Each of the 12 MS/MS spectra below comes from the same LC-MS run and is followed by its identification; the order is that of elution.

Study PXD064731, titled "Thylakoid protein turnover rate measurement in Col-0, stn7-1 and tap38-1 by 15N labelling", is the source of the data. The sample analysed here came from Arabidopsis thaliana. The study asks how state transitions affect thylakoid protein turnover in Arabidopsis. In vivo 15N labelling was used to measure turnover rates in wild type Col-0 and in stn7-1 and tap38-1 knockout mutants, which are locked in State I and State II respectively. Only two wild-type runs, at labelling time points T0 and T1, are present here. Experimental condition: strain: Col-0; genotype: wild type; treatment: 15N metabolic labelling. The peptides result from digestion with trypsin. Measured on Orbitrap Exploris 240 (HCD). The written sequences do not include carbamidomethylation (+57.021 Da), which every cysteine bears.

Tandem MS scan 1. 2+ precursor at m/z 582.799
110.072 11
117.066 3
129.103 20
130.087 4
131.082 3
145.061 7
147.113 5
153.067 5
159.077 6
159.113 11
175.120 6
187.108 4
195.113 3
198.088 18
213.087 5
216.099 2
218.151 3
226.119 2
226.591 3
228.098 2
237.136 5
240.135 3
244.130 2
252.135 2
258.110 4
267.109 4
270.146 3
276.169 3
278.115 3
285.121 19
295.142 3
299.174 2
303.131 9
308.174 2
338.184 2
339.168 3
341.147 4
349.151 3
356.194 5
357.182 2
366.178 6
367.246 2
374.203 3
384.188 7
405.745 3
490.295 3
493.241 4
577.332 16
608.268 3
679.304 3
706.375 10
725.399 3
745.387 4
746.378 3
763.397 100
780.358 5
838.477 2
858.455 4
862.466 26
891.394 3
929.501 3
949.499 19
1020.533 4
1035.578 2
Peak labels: 117.066 is GS-28 internal; 129.103 is y1-18; 130.087 is y1-17; 131.082 is a2; 145.061 is GS internal; 147.113 is y1; 159.077 is b2; 159.113 is SV-28 internal; 187.108 is SV internal; 198.088 is b3-18; 216.099 is b3; 226.119 is GSV-18 internal; 244.130 is GSV internal; 285.121 is b4-18; 303.131 is b4; 384.188 is b5-18; 706.375 is y7; 745.387 is b9; 746.378 is y8-17; 763.397 is y8; 862.466 is y9; 949.499 is y10
Best match: SAGSVGKSAGSEK
Match confidence: firm, 99%
Modified residues: none; Bond coverage: 7 of 12; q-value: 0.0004; Protein's organism: Arabidopsis thaliana

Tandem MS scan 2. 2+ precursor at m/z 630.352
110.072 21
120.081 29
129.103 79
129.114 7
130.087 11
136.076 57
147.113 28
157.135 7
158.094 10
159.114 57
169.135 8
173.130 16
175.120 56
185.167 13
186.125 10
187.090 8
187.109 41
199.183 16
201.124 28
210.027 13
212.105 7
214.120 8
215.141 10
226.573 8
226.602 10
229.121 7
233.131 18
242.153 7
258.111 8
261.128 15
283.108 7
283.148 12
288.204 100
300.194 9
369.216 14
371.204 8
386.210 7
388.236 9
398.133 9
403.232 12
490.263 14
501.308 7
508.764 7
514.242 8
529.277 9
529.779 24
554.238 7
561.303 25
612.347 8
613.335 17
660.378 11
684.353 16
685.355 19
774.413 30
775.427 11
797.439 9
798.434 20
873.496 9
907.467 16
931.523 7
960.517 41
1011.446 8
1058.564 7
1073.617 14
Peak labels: 129.103 is y1-18; 130.087 is y1-17; 147.113 is y1; 159.114 is a2; 187.109 is b2; 201.124 is y2-17; 300.194 is b3; 369.216 is b4-18; 386.210 is y4-17; 403.232 is y4; 490.263 is y5; 561.303 is y6; 660.378 is y7; 774.413 is y8; 873.496 is y9; 960.517 is y10; 1073.617 is y11
Best match: SVISVNVASGQAK
Match confidence: firm, 99%
Modified residues: none; Bond coverage: 9 of 12; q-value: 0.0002

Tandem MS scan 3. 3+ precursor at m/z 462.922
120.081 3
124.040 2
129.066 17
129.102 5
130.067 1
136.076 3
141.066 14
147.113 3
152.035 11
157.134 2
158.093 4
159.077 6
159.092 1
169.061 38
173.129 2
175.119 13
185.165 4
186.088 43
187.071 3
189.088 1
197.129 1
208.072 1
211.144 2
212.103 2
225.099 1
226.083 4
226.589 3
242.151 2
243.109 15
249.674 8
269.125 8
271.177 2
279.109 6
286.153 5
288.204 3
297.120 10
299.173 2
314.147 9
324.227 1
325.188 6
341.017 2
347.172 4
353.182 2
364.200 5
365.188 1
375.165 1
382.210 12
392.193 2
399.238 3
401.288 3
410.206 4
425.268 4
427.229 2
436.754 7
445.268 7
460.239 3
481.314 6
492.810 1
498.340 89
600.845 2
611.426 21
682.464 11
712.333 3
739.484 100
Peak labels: 129.102 is y1-18; 147.113 is y1; 159.077 is a2; 169.061 is b2-18; 187.071 is b2; 399.238 is y7-17(2+); 460.239 is y4; 492.810 is y9(2+); 600.845 is y11(2+)
Best match: GESEGLLKLPTDK
Match confidence: good, 90%
Modified residues: none; Bond coverage: 4 of 12; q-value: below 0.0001
Probable co-eluting peptide: GQGAIPLIR/2 at m/z 462.79, with 175.119 is y1; 186.088 is b2; 243.109 is b3; 288.204 is y2; 314.147 is b4; 401.288 is y3; 427.229 is b5; 498.340 is y4; 611.426 is y5; 682.464 is y6; 739.484 is y7

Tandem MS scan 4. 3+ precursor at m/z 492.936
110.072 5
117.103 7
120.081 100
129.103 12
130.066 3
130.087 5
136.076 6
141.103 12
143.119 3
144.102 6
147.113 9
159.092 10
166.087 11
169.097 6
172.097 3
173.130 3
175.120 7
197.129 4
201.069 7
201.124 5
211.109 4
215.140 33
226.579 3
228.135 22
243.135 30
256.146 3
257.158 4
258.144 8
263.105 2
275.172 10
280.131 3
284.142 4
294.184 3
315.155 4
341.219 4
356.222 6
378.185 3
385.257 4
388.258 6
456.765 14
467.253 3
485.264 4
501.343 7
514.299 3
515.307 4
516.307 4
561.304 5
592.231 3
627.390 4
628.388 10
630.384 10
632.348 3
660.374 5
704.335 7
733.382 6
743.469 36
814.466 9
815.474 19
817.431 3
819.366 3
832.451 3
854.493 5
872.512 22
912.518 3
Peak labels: 120.081 is imm F; 129.103 is y1-18; 130.087 is y1-17; 147.113 is y1; 159.092 is imm W; 258.144 is y2-17; 275.172 is y2; 485.264 is y8-18(2+); 561.304 is b5; 660.374 is b6; 704.335 is y5; 817.431 is y6
Best match: KFVDAVLNEWQK
Match confidence: good, 90%
Modified residues: none; Bond coverage: 5 of 11; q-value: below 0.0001
Probable co-eluting peptide: IELELLQK/2 at m/z 493.30, with 243.135 is b2; 356.222 is b3; 388.258 is y3; 501.343 is y4; 630.384 is y5; 743.469 is y6; 872.512 is y7

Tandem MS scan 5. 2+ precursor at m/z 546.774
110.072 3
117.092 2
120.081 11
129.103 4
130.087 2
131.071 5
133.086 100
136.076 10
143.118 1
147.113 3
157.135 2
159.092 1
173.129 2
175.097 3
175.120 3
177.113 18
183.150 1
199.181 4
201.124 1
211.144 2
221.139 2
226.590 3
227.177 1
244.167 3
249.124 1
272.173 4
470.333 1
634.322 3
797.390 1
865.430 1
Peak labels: 120.081 is imm F; 129.103 is y1-18; 130.087 is y1-17; 136.076 is imm Y; 147.113 is y1; 244.167 is y2; 634.322 is y6; 797.390 is y7
Best match: [Gln->pyro-Glu]-QALYGFDAPK
Match confidence: good, 90%
Modified residues: cyclisation to pyroglutamate on the N-terminus; Bond coverage: 4 of 9; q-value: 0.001

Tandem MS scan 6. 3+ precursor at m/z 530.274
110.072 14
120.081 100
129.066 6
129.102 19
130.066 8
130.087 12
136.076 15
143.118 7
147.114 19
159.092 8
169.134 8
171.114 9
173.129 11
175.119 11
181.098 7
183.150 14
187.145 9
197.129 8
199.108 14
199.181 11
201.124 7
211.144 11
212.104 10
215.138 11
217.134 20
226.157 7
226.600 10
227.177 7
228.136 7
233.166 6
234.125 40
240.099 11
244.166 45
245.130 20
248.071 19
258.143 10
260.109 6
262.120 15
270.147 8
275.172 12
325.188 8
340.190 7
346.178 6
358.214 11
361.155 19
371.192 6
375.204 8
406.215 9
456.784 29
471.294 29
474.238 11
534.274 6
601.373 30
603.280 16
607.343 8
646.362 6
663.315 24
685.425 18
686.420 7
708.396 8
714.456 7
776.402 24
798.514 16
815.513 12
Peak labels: 129.102 is y1-18; 130.087 is y1-17; 147.114 is y1; 248.071 is b2; 258.143 is y2-17; 275.172 is y2; 361.155 is b3; 406.215 is y3; 474.238 is b4; 534.274 is y4; 603.280 is b5; 663.315 is y5; 776.402 is y6
Best match: SCILEPLIEQMQK
Match confidence: firm, 99%
Modified residues: only the fixed ones; Bond coverage: 10 of 12; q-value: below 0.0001

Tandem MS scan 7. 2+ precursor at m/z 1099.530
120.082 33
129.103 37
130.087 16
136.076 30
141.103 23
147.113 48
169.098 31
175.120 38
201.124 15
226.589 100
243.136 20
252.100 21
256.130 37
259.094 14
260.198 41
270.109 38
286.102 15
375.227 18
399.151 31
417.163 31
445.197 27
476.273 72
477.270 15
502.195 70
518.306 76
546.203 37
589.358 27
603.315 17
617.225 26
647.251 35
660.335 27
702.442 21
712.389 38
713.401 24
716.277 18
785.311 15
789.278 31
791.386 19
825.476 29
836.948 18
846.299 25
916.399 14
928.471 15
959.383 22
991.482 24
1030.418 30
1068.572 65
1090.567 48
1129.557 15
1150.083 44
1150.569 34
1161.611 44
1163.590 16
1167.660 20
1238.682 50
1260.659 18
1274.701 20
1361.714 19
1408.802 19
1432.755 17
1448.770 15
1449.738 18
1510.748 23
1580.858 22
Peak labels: 129.103 is y1-18; 130.087 is y1-17; 136.076 is imm Y; 147.113 is y1; 201.124 is a2; 603.315 is y6; 660.335 is y7; 791.386 is y8; 991.482 is y10; 1090.567 is y11; 1260.659 is y13; 1510.748 is y15
Best match: LDECGLSYAVVSIMGPQSSGK
Match confidence: good, 90%
Modified residues: only the fixed ones; Bond coverage: 8 of 20; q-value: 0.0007

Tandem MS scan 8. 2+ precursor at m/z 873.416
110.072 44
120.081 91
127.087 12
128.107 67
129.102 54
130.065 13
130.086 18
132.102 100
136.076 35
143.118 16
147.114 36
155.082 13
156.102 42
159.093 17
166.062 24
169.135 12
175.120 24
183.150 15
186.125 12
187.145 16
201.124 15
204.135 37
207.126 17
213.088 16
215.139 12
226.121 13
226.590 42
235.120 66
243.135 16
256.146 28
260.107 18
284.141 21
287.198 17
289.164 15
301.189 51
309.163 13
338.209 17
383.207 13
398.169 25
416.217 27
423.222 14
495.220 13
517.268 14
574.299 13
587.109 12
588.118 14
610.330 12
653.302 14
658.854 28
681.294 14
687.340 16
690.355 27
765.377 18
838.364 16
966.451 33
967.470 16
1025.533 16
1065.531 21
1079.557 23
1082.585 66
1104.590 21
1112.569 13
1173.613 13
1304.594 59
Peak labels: 120.081 is imm F; 129.102 is y1-18; 130.086 is y1-17; 136.076 is imm Y; 147.114 is y1; 159.093 is imm W; 186.125 is y2-18; 204.135 is y2; 213.088 is b2; 301.189 is y3; 383.207 is PWV internal; 398.169 is b4; 495.220 is b5; 653.302 is a6; 681.294 is b6; 690.355 is y6; 966.451 is y8; 1065.531 is y9
Best match: [Gln->pyro-Glu]-QTANPWVFEPEYPGK
Match confidence: firm, 99%
Modified residues: cyclisation to pyroglutamate on the N-terminus; Bond coverage: 9 of 14; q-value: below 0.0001
Probable co-eluting peptide: AMGIM[Oxidation]NSFINDIFEK/2 at m/z 873.42, with 260.107 is b3; 765.377 is y6; 1025.533 is y8; 1112.569 is y9

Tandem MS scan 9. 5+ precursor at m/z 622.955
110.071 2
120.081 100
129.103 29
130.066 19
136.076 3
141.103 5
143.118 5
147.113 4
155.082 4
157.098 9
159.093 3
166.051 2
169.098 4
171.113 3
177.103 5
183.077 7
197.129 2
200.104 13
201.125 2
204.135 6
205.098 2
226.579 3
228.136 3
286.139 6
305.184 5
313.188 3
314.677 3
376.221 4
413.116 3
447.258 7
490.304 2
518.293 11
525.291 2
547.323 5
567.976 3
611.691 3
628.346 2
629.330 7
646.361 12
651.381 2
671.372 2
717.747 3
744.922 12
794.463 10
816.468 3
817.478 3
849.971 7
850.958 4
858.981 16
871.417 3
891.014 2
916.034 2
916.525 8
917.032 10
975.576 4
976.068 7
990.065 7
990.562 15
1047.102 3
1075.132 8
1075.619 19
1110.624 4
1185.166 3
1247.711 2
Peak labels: 110.071 is imm H; 120.081 is imm F; 129.103 is y1-18; 143.118 is LG-28 internal; 147.113 is y1; 157.098 is VG internal; 171.113 is LG internal; 177.103 is GF-28 internal; 183.077 is b2-17; 200.104 is b2; 204.135 is y2; 205.098 is GF internal; 228.136 is VQ internal; 305.184 is y3; 313.188 is b3; 314.677 is y7-18(2+); 376.221 is y4; 447.258 is y5; 518.293 is y6; 628.346 is y7-18; 629.330 is y7-17; 646.361 is y7; 816.468 is y9; 916.034 is b17(2+); 990.065 is y20(2+); 990.562 is y20(2+)+i
Best match: AQLQLAEIKHARLAMVGFLGFAVQAAATGK
Match confidence: good, 90%
Modified residues: none; Bond coverage: 12 of 29; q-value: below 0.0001

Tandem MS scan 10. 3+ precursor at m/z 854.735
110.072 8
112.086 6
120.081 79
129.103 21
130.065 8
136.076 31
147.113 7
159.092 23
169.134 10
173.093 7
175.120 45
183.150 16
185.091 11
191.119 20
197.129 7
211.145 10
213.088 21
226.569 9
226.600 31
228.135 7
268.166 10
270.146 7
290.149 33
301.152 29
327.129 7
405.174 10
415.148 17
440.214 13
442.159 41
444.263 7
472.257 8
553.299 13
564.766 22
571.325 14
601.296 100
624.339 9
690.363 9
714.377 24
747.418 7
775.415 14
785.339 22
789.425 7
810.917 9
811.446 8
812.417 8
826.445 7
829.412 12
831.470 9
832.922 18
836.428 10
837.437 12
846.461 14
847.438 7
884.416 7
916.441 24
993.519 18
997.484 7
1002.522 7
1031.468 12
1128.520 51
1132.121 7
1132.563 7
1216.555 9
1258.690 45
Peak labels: 112.086 is imm R-17; 120.081 is imm F; 169.134 is PV-28 internal; 175.120 is y1; 183.150 is PL-28 internal; 185.091 is PD-28 internal; 191.119 is a2; 197.129 is PV internal; 211.145 is PL internal; 213.088 is PD internal; 228.135 is LGG internal; 268.166 is PLG internal; 290.149 is y2; 301.152 is y5(2+); 327.129 is PDN internal; 405.174 is y3; 415.148 is DPDS internal; 442.159 is PDND internal; 472.257 is PLGGF internal; 564.766 is y10(2+); 571.325 is PLGGFV internal; 601.296 is y5; 690.363 is b7; 714.377 is y6; 785.339 is y14(2+); 789.425 is b8; 829.412 is y7; 846.461 is b9; 916.441 is y8; 993.519 is b10; 1031.468 is y9; 1128.520 is y10
Best match: AFPLGGFVGFPDNDPDSDIPVDDR
Match confidence: firm, 99%
Modified residues: none; Bond coverage: 13 of 23; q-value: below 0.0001

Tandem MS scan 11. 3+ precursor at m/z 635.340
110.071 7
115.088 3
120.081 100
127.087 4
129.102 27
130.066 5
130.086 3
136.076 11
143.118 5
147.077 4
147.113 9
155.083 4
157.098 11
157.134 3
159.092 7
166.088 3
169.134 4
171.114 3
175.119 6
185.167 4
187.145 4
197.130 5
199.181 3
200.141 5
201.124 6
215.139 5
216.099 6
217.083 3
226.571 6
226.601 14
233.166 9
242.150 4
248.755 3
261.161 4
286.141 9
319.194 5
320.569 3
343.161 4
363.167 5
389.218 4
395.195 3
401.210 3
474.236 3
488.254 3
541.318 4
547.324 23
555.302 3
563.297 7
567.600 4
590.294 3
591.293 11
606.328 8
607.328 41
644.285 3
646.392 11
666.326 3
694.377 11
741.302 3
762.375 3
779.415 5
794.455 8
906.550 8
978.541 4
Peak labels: 120.081 is imm F; 129.102 is y1-18; 130.086 is y1-17; 136.076 is imm Y; 147.113 is y1; 200.141 is y2-18; 201.124 is y2-17; 233.166 is a2; 261.161 is b2; 319.194 is y3; 389.218 is b3; 563.297 is y10(2+); 666.326 is b5; 694.377 is y6; 762.375 is b6-17; 779.415 is b6; 978.541 is y9
Best match: FIQYNIFGNIFEVTAK
Match confidence: firm, 99%
Modified residues: none; Bond coverage: 8 of 15; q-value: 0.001; Protein's organism: Arabidopsis thaliana

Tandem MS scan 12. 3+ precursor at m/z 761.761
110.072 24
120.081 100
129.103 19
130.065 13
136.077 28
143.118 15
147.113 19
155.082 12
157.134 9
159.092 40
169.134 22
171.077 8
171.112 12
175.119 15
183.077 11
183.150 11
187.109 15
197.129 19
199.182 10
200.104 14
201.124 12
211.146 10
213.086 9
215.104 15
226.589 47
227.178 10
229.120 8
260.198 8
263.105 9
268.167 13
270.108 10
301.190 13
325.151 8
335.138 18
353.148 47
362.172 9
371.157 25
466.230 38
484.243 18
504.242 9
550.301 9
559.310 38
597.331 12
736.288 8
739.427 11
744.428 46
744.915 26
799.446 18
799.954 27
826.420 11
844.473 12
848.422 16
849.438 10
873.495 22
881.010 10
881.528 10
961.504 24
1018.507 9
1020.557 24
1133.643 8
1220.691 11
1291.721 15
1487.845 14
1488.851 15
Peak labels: 110.072 is imm H; 120.081 is imm F; 143.118 is VA-28 internal; 155.082 is a2; 169.134 is PV-28 internal; 171.112 is VA internal; 175.119 is y1; 183.077 is b2; 197.129 is PV internal; 199.182 is LL-28 internal; 200.104 is AQ internal; 201.124 is SL internal; 227.178 is LL internal; 268.167 is PVA internal; 270.108 is b3; 353.148 is b4-18; 371.157 is b4; 466.230 is b5-18; 484.243 is b5; 597.331 is b6; 744.428 is y13(2+); 799.446 is y14-18(2+); 799.954 is y14-18(2+)+i; 873.495 is y7; 1020.557 is y8; 1133.643 is y9; 1220.691 is y10; 1291.721 is y11; 1487.845 is y13; 1488.851 is y13+i
Best match: [Gln->pyro-Glu]-QASTLLAQPVASLFHFSLTLR
Match confidence: firm, 99%
Modified residues: cyclisation to pyroglutamate on the N-terminus; Bond coverage: 12 of 20; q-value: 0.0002